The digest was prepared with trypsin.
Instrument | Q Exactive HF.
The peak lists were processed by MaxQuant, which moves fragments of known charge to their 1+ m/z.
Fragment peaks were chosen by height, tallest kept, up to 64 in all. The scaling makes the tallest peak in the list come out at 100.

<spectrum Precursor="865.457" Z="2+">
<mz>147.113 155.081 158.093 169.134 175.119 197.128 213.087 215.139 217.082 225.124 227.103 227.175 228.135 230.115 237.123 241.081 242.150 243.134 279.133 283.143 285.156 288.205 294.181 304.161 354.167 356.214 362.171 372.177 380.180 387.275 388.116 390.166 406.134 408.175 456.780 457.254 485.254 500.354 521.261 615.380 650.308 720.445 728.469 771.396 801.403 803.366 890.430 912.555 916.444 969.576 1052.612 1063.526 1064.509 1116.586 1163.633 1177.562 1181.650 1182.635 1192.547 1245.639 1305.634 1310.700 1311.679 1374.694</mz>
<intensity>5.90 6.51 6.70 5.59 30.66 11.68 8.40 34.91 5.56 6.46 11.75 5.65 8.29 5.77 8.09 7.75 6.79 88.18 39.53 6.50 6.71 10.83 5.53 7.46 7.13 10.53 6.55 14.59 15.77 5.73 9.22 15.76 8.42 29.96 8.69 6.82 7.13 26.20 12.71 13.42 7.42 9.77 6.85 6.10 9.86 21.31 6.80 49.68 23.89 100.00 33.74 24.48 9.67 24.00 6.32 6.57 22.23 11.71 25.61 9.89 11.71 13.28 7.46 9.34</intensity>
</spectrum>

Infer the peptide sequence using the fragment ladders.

Precursor m/z 865.457, charge 2+, neutral mass 1728.899 Da.

y ladder, read from the C-terminal end, beginning with water plus a proton (19.018):
y1 175.119: +156.101 = R
y2 288.205: +113.086 = L/I
y3 387.275: +99.070 = V
y4 500.354: +113.079 = L/I
y5 615.380: +115.026 = D
y6 728.469: +113.089 = L/I
y8 912.555: +184.086 = possibly P + S
y9 969.576: +57.021 = G
y11 1245.639: +276.063 = possibly E + M(+15.99)
y12 1374.694: +129.055 = E
Last y ion to MH+: 355.21 = residues not identified by this step

The b ladder begins at 1.007 (a proton) and is read from the N-terminus:
b2 243.134: +242.127 = possibly E + L/I, or K + N
b3 356.214: +113.080 = L/I
b4 485.254: +129.040 = E

What the steps support is {242.127}LE{276.063}G{184.086}LDLVLR; they leave the rest open. Leu and Ile weigh the same, so both are written L.

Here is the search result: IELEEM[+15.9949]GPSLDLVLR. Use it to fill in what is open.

IE accounts for the 242.127 gap (calc. 242.127).
EM[+15.9949] accounts for the 276.063 gap (calc. 276.078).
PS accounts for the 184.086 gap (calc. 184.085).
Calculated mass 1728.897 Da; observed 1728.899 Da.

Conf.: very high
Identified fragments: {"int. GP": 155.081, "y1-NH3": 158.093, "y1": 175.119, "a2": 215.139, "b2-H2O": 225.124, "b2": 243.134, "y2": 288.205, "int. ELE-H2O": 354.167, "b3": 356.214, "int. ELE": 372.177, "y3": 387.275, "y8++": 456.780, "b4": 485.254, "y4": 500.354, "y5": 615.380, "y6": 728.469, "y8": 912.555, "y9": 969.576, "y10-CH4SO": 1052.612, "y10": 1116.586, "y11-CH4SO": 1181.650, "y11": 1245.639, "y12-CH4SO": 1310.700, "y12": 1374.694}